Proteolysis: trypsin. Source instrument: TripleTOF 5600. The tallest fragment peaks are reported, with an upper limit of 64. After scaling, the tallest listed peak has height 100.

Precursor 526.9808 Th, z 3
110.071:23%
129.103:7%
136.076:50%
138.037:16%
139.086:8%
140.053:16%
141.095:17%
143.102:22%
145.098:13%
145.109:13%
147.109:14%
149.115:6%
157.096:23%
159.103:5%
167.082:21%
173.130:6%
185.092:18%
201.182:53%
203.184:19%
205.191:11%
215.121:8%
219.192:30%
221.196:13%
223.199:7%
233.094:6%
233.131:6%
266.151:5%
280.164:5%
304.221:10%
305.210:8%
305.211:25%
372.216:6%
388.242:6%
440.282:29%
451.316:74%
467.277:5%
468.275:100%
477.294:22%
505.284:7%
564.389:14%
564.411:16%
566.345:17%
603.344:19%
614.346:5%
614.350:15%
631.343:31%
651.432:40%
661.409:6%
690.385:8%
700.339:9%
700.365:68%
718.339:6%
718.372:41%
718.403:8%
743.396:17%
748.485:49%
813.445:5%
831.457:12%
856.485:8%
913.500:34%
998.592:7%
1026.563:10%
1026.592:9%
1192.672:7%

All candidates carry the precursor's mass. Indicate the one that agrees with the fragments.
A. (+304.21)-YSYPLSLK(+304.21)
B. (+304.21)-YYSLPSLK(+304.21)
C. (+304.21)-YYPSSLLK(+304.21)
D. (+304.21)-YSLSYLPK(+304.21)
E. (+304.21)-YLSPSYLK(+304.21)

The answer is B, (+304.21)-YYSLPSLK(+304.21). How many b and y ions does each candidate match? 5 for A, 8 for B, 4 for C, 2 for D and 4 for E.

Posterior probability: 0.99
Explained peaks: [(136.076, "imm Y"), (157.096, "internal PS-CO"), (167.082, "internal PS-H2O"), (185.092, "internal PS"), (305.211, "tag ion"), (440.282, "a1"), (451.316, "y1"), (468.275, "b1"), (564.411, "y2"), (603.344, "a2"), (631.343, "b2"), (651.432, "y3"), (690.385, "a3"), (700.365, "b3-H2O"), (718.372, "b3"), (748.485, "y4"), (813.445, "b4-H2O"), (831.457, "b4")]